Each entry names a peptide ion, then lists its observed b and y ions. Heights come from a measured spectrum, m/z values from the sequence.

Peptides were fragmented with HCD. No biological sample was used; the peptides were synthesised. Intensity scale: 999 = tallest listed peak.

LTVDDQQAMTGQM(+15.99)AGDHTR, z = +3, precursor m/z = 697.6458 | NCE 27
175.119 40 y1
207.116 12 y3²⁺
215.139 428 b2
276.167 47 y2
402.177 37 y7²⁺
413.226 95 y3
429.234 69 b4
494.717 97 y9²⁺
544.261 30 b5
545.241 129 y10²⁺
585.274 132 y5
610.761 140 y11²⁺
646.280 237 y12²⁺
656.311 117 y6
710.309 218 y13²⁺
774.338 148 y14²⁺
800.378 48 b7
803.346 80 y7
831.852 298 y15²⁺
889.365 999 y16²⁺
931.405 68 y8
938.899 967 y17²⁺
988.427 142 y9
989.423 410 y18²⁺
1002.456 25 b9
1089.474 141 y10
1220.515 96 y11
1291.552 68 y12

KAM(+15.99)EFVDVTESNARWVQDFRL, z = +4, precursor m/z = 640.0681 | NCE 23
132.102 149 y1
200.139 12 b2
312.147 34 b5²⁺
347.175 20 b3
361.681 42 b6²⁺
419.194 144 b7²⁺
435.271 148 y3
464.577 16 y11³⁺
468.728 98 b8²⁺
476.217 40 b4
507.592 19 y12³⁺
519.252 204 b9²⁺
541.274 219 y13³⁺
550.298 69 y4
560.307 68 y8²⁺
574.297 114 y14³⁺
583.774 32 b10²⁺
595.825 114 y9²⁺
623.286 194 b5
627.290 27 b11²⁺
627.305 27 b16³⁺
652.847 238 y10²⁺
678.357 139 y5
696.363 756 y11²⁺
722.354 154 b6
760.884 717 y12²⁺
797.880 40 b14²⁺
811.408 999 y13²⁺
837.381 518 b7
860.942 119 y14²⁺
890.920 64 b15²⁺
918.455 205 y15²⁺
936.450 242 b8
1037.497 42 b9

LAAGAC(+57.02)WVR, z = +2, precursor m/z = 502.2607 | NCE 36
175.119 226 y1
185.128 447 b2
256.166 26 b3
274.187 77 y2
310.652 52 y4²⁺
313.187 7 b4
346.171 11 y5²⁺
410.200 8 y7²⁺
460.267 170 y3
620.297 286 y4
691.334 157 y5
748.356 610 y6
819.393 999 y7
890.430 461 y8

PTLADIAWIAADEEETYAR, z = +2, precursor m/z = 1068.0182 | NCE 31
175.119 113 y1
199.108 201 b2
246.156 63 y2
312.192 180 b3
383.229 243 b4
409.219 66 y3
498.256 942 b5
510.267 114 y4
611.340 229 b6
639.310 83 y5
682.377 346 b7
768.352 102 y6
868.456 175 b8
897.395 225 y7
981.540 100 b9
1012.422 140 y8
1052.578 57 b10
1083.459 428 y9
1154.496 999 y10
1267.580 620 y11
1453.659 648 y12
1524.697 636 y13
1752.807 90 y15
1823.845 55 y16

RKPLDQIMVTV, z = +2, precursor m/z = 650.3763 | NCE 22
118.086 7 y1
219.134 340 y2
285.203 27 b2
318.202 66 y3
426.259 49 b7²⁺
449.243 47 y4
491.779 294 b8²⁺
495.340 19 b4
541.313 999 b9²⁺
562.327 18 y5
591.837 696 b10²⁺
610.367 90 b5
690.385 32 y6
738.426 27 b6
851.510 102 b7
982.550 148 b8
1015.549 22 y9
1081.619 246 b9
1182.666 15 b10

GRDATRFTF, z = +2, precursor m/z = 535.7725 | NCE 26
166.086 909 y1
214.130 250 b2
267.134 433 y2
329.175 514 b6²⁺
402.709 277 b7²⁺
453.233 999 b8²⁺
671.351 262 y5
742.388 734 y6
857.415 871 y7

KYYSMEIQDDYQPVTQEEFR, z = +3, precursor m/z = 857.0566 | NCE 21
175.119 18 y1
292.166 21 b2
322.187 47 y2
401.676 5 b6²⁺
405.193 34 y6²⁺
451.230 38 y3
455.229 54 b3
458.218 12 b7²⁺
503.254 788 y8²⁺
542.261 22 b4
567.283 76 y9²⁺
579.760 12 b9²⁺
580.273 65 y4
637.274 99 b10²⁺
648.815 10 y10²⁺
673.301 63 b5
708.331 81 y5
718.806 93 b11²⁺
782.835 163 b12²⁺
802.344 97 b6
809.379 220 y6
827.871 17 y13²⁺
831.361 29 b13²⁺
880.895 19 b14²⁺
884.413 10 y14²⁺
908.447 50 y7
915.428 130 b7
931.419 10 b15²⁺
995.449 5 b16²⁺
1005.500 999 y8
1043.487 57 b8
1133.559 67 y9
1158.514 28 b9
1273.541 150 b10
1296.622 9 y10
1411.649 5 y11
1436.604 101 b11
1526.676 9 y12
1564.662 147 b12

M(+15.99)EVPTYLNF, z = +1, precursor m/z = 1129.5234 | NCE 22
277.085 21 b2
280.129 6 y2
376.154 111 b3
473.206 6 b4
556.277 18 y4
574.254 48 b5
737.317 206 b6
754.377 999 y6
850.401 336 b7
853.445 86 y7
964.444 136 b8